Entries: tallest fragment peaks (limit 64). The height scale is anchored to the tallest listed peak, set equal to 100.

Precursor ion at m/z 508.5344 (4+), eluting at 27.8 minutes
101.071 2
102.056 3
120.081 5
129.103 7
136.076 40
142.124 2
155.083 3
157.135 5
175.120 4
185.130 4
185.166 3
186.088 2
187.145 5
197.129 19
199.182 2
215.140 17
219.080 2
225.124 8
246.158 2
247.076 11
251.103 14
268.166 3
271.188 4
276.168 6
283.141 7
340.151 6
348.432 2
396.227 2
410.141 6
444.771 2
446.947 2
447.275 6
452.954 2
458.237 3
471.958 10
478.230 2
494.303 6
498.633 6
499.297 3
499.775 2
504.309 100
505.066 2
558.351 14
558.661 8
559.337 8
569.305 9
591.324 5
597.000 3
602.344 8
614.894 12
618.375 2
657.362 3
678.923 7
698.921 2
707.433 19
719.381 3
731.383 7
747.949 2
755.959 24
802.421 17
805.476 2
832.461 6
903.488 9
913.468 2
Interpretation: ELDYPGQIKVTIIRETR
Probability: 90%
Other contenders: n/a
Molecular formula: C90H151N25O28
Calculated mass: 2030.1160 Da
Explained intensity: 60%
Cleavages seen: 11 of 16
Protein: Ribonuclease Y (rny, A0A1M6B8V6)
Position in protein: 490-506
Marked peaks: imm(Q) at 101.071; a1 at 102.056; imm(Y) at 136.076; PG internal at 155.083; y1 at 175.120; GQ internal at 186.088; a2 at 215.140; b2-H2O at 225.124; y2 at 276.168; PGQ internal at 283.141; b3-H2O at 340.151; PGQI internal at 396.227; y7^2 at 444.771; y11^3 at 452.954; y12^3 at 471.958; y8^2 at 494.303; y13^3 at 504.309; y9^2 at 558.351; y14^3 at 558.661; y15^3 at 597.000; y10^2 at 614.894; y11^2 at 678.923; y12-NH3^2 at 698.921; y12^2 at 707.433; y13^2 at 755.959

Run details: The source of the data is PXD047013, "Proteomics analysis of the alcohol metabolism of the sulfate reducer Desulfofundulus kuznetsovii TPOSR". Species: Desulfofundulus sp. TPOSR. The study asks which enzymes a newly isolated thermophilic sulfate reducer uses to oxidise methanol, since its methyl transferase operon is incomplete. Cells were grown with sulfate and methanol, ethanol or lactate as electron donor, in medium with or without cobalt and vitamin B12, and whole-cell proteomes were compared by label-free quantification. The sample: strain: TPOSR (DSM 110707); genome: GCF_011393055.1; material: cells; treatment: lactate (20 mM) as electron donor; time: mid-exponential phase. Protease used: trypsin. Spectra from Orbitrap Exploris 480, fragmentation method HCD.